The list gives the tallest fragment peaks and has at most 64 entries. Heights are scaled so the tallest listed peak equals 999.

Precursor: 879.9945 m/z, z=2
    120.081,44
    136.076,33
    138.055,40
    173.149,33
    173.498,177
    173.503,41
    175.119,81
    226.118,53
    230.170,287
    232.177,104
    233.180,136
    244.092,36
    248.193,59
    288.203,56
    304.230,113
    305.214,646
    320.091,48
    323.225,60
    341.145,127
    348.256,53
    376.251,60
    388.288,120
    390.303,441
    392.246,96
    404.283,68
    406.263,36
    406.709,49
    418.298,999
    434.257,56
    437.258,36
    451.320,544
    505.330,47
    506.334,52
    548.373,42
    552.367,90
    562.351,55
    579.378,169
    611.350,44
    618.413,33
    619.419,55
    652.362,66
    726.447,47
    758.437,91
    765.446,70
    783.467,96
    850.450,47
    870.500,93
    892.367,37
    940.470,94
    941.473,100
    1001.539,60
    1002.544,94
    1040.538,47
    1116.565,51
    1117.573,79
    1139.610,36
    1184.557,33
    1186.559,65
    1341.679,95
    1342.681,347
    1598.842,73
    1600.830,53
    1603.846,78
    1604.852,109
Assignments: 451.320 [y1 +K(+304.21)]; 579.378 [y2 +Q]; 726.447 [y3 +F]; 783.467 [y4 +G]; 870.500 [y5 +S]; 1001.539 [y6 +M]; 1116.565 [y7 +D]; 1341.679 [y9 +PQ]; 418.298 [b1 +(+304.21)-L]; 758.437 [b4 +PQD]; 562.351 [y2-NH3]; 390.303 [a1]; 341.145 [int(PQD)]; 120.081 [immonium F]; 305.214 [intact tag]
Match: (+304.21)-LPQDMSGFQK(+304.21)
Confidence: probable, 90%
Other candidates: none in contention
PTMs: a TMTpro tag on the N-terminus and a TMTpro tag on K10
Molecular formula: C66[13C]14H129N15[15N]4O22S
Theoretical neutral mass: 1757.9631 Da
Precursor mass error: +6.4 ppm
Share of listed intensity explained: 49%
Backbone bonds with an ion: 8 of 9
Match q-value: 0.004
Measured neutral mass: 1757.974 Da

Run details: Source organism: Rattus norvegicus. Conditions of this sample: material: whole brain. The digestion used trypsin. Instrument = Orbitrap Fusion; fragmentation = HCD.